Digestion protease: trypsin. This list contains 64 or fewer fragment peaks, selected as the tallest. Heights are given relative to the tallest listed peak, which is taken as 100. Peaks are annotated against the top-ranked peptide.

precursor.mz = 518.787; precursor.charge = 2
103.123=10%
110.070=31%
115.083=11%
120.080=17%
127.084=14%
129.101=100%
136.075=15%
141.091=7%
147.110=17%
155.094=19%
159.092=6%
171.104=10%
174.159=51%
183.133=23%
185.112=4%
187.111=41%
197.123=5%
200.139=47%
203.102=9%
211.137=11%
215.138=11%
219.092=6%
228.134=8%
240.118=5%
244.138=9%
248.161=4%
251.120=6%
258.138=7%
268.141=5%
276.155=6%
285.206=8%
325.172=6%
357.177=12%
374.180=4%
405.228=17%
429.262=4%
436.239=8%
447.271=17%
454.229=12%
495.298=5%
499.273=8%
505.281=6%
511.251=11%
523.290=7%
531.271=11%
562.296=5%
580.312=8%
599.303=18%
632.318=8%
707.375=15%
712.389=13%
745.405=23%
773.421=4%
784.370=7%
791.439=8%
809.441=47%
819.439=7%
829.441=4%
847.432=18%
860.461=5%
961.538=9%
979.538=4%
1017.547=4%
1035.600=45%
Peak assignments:
  248.16 y2+ +TK
  436.24 y4+ +ST
  599.30 y5+ +Y
  712.39 y6+ +L
  809.44 y7+ +P
  405.23 y7++
  228.13 b2+ +NL
  200.14 a2+
  136.08 Imm-Y
Sequence: NLPLYSTTK
Match probability: 0.99
PTMs: none
Theoretical neutral mass: 1035.5601 Da
Neutral mass: 1035.559 Da